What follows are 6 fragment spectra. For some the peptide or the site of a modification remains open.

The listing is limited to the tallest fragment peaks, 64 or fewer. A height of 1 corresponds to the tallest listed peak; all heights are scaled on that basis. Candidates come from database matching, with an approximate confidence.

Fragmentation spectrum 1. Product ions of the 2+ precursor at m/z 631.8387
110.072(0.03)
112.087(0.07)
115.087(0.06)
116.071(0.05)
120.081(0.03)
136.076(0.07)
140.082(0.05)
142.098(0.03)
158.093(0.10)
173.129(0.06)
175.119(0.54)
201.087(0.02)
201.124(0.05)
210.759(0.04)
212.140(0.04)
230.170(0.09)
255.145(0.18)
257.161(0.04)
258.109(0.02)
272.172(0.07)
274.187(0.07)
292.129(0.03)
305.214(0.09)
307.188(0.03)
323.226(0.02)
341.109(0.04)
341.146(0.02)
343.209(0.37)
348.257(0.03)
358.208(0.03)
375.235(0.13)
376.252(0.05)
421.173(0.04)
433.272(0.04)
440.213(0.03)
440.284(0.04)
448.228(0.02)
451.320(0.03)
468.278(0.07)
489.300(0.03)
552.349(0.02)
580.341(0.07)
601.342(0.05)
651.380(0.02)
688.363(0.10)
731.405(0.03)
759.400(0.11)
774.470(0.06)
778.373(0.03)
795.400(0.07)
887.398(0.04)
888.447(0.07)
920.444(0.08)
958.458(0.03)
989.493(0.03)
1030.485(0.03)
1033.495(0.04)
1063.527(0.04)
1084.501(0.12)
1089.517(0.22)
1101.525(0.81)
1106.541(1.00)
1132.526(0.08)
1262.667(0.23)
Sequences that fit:
1) (+304.21)-YYGAQ(+0.98)TVR | very strong
Mods: a TMTpro tag on the N-terminus and deamidation on Q5; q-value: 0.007; Protein's organism: Homo sapiens
Assigned peaks:
m/z 175.119: y1
m/z 1262.667: prec
m/z 375.235: y3
m/z 759.400: b4
m/z 158.093: y1-NH3
m/z 688.363: b3
m/z 305.214: tag ion
m/z 468.278: b1
m/z 888.447: b5
m/z 136.076: Imm-Y
m/z 795.400: y7
m/z 112.087: Imm-R-NH3
m/z 274.187: y2
m/z 257.161: y2-NH3
m/z 440.284: a1
m/z 421.173: int. YGAQ(+0.98)
m/z 989.493: b6
m/z 292.129: int. YGA
m/z 358.208: y3-NH3
m/z 778.373: y7-NH3
m/z 731.405: a4
m/z 258.109: int. GAQ(+0.98)

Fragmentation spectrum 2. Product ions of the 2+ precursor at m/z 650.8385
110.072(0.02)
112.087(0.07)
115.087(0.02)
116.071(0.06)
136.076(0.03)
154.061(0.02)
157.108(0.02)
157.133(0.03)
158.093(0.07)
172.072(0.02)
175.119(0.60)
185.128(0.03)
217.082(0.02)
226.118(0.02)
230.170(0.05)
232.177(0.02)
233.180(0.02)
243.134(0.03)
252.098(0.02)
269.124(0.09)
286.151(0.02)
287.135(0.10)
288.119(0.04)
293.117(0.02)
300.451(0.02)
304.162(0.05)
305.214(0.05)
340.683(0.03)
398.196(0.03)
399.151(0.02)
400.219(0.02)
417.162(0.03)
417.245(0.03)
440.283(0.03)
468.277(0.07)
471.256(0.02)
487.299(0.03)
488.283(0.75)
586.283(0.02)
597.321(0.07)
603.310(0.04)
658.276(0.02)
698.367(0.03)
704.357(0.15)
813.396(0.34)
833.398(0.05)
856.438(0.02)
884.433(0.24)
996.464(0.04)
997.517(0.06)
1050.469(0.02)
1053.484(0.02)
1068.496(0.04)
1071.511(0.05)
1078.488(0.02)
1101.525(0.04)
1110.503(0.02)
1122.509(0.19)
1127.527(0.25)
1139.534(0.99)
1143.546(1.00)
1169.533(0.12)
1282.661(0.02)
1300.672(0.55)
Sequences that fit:
1) (+304.21)-YETDAIQ(+0.98)R | very strong
Mods: a TMTpro tag on the N-terminus and deamidation on Q7; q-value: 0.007
Assigned peaks:
m/z 488.283: y4
m/z 175.119: y1
m/z 1300.672: prec
m/z 813.396: b4
m/z 884.433: b5
m/z 704.357: y6
m/z 287.135: y2-NH3
m/z 597.321: b2
m/z 158.093: y1-NH3
m/z 468.277: b1
m/z 112.087: Imm-R-NH3
m/z 997.517: b6
m/z 304.162: y2
m/z 833.398: y7
m/z 305.214: tag ion
m/z 603.310: y5
m/z 288.119: int. TDA
m/z 417.245: y3
m/z 417.162: int. ETDA
m/z 136.076: Imm-Y
m/z 440.283: a1
m/z 698.367: b3
m/z 400.219: y3-NH3
m/z 471.256: y4-NH3
m/z 586.283: y5-NH3
m/z 286.151: y2-H2O
m/z 856.438: a5
m/z 157.108: y1-H2O

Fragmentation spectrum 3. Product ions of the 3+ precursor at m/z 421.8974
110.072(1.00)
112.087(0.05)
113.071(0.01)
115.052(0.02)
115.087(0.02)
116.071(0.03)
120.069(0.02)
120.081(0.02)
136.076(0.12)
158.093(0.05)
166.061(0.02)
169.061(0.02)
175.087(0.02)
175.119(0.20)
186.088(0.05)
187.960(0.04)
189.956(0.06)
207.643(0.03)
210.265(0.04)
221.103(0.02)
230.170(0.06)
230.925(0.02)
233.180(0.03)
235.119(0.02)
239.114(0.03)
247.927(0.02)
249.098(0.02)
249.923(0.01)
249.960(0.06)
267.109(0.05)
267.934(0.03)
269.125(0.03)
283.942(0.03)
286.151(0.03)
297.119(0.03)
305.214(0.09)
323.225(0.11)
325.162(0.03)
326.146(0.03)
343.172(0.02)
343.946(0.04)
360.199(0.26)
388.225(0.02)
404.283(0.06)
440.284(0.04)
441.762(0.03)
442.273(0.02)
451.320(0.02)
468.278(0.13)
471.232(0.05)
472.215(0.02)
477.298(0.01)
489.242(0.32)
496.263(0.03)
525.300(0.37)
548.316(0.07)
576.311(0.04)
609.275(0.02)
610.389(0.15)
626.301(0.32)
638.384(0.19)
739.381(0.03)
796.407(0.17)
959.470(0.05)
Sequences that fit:
1) (+304.21)-YGLHEGQR | very strong
Mods: a TMTpro tag on the N-terminus; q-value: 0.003; Protein's organism: Homo sapiens
Assigned peaks:
m/z 110.072: Imm-H
m/z 525.300: b2
m/z 489.242: y4
m/z 626.301: y5
m/z 360.199: y3
m/z 175.119: y1
m/z 638.384: b3
m/z 796.407: y7
m/z 610.389: a3
m/z 468.278: b1
m/z 136.076: Imm-Y
m/z 305.214: tag ion
m/z 267.109: int. HE
m/z 112.087: Imm-R-NH3
m/z 158.093: y1-NH3
m/z 471.232: y4-H2O
m/z 186.088: int. GQ
m/z 440.284: a1
m/z 239.114: int. HE-CO
m/z 739.381: y6
m/z 286.151: y2-NH3
m/z 609.275: y5-NH3
m/z 249.098: int. HE-H2O
m/z 472.215: y4-NH3
m/z 388.225: b4 2+
m/z 343.172: y3-NH3

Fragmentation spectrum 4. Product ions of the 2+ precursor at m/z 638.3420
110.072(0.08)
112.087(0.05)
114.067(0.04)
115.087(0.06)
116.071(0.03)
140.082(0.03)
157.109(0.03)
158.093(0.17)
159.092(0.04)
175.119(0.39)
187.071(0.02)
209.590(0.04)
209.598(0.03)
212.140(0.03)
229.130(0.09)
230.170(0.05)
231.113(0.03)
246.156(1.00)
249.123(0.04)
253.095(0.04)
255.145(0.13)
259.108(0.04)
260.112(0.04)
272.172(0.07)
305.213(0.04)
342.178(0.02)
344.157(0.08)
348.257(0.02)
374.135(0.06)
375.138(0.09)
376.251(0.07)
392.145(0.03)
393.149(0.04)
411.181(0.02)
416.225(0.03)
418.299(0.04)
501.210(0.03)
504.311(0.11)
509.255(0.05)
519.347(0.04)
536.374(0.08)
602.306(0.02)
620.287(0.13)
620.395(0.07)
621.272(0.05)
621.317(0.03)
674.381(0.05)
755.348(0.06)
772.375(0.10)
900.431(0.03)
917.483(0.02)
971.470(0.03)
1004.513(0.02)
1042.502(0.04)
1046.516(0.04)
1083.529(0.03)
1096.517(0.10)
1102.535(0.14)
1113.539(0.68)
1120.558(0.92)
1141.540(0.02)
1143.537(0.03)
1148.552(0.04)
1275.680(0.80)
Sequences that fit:
1) (+304.21)-AQP(+15.99)GWGSPR | moderate
Assigned peaks:
m/z 1275.680: prec
m/z 175.119: y1
m/z 158.093: y1-NH3
m/z 255.145: y2-NH3
m/z 504.311: b2
m/z 772.375: y7
m/z 376.251: b1
m/z 272.172: y2
m/z 755.348: y7-NH3
m/z 674.381: b4
m/z 112.087: Imm-R-NH3
m/z 159.092: Imm-W
m/z 305.213: tag ion
m/z 416.225: y4
m/z 900.431: y8
m/z 157.109: y1-H2O
m/z 348.257: a1
m/z 917.483: b6
m/z 342.178: y3-NH3
m/z 602.306: y5
m/z 1004.513: b7

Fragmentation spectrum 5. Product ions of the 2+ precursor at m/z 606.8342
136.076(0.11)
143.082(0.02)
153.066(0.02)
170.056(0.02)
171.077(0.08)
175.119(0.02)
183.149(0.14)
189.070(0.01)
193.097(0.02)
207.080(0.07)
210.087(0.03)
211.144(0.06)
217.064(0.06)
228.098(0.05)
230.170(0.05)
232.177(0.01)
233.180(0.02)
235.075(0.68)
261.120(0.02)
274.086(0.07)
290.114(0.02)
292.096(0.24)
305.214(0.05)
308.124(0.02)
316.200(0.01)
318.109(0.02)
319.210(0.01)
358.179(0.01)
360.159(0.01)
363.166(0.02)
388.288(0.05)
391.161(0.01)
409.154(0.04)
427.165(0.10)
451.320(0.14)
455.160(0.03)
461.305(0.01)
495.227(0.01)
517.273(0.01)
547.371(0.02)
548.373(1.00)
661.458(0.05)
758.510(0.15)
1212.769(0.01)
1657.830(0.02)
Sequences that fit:
1) M(+15.99)SGYPLPK(+304.21) | very strong
Mods: oxidation on M1 and a TMTpro tag on K8; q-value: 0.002; Protein's organism: Homo sapiens
Assigned peaks:
m/z 548.373: y2
m/z 235.075: b2
m/z 292.096: b3
m/z 758.510: y4
m/z 451.320: y1
m/z 183.149: int. PL-CO
m/z 136.076: Imm-Y
m/z 427.165: a4
m/z 171.077: b2-CH4SO
m/z 274.086: b3-H2O
m/z 207.080: a2
m/z 217.064: b2-H2O
m/z 211.144: int. PL
m/z 661.458: y3
m/z 305.214: tag ion
m/z 228.098: b3-CH4SO
m/z 455.160: b4
m/z 290.114: int. SGY-H2O
m/z 308.124: int. SGY
m/z 391.161: b4-CH4SO

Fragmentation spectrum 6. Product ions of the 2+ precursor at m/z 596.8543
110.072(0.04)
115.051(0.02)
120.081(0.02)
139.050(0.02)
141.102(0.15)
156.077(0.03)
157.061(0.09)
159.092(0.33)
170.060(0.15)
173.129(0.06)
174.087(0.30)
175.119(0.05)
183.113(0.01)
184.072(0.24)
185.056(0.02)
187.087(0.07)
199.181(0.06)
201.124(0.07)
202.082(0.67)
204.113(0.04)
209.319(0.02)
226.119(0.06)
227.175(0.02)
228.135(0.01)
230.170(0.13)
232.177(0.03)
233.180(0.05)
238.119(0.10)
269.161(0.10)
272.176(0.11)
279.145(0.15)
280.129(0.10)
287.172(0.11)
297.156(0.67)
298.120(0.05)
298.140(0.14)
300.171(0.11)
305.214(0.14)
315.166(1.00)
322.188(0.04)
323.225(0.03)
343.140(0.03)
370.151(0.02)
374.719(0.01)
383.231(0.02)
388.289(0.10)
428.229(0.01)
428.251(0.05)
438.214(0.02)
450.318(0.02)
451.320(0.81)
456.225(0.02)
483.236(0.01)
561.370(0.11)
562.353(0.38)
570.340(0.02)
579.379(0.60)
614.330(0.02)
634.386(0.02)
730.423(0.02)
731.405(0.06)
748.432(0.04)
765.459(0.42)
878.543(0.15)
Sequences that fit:
1) NSILWQK(+304.21) | very strong
Mods: a TMTpro tag on K7; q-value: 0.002; Protein's organism: Homo sapiens
Assigned peaks:
m/z 315.166: b3
m/z 451.320: y1
m/z 202.082: b2
m/z 297.156: b3-H2O
m/z 579.379: y2
m/z 765.459: y3
m/z 562.353: y2-NH3
m/z 159.092: Imm-W
m/z 174.087: a2
m/z 184.072: b2-H2O
m/z 878.543: y4
m/z 298.140: b3-NH3
m/z 305.214: tag ion
m/z 287.172: a3
m/z 272.176: int. LW-CO
m/z 300.171: int. LW
m/z 561.370: y2-H2O
m/z 201.124: int. SI
m/z 199.181: int. IL-CO
m/z 173.129: int. SI-CO
m/z 428.251: b4
m/z 748.432: y3-NH3
m/z 227.175: int. IL
m/z 185.056: b2-NH3
m/z 614.330: b5
m/z 183.113: int. SI-H2O
m/z 428.229: int. LWQ

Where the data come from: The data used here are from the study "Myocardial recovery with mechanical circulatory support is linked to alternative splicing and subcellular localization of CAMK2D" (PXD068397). The biological source of the sample is Homo sapiens. The peptides result from digestion with trypsin. These spectra were measured on Q Exactive HF-X. The peak lists were processed by MaxQuant, which moves fragments of known charge to their 1+ m/z.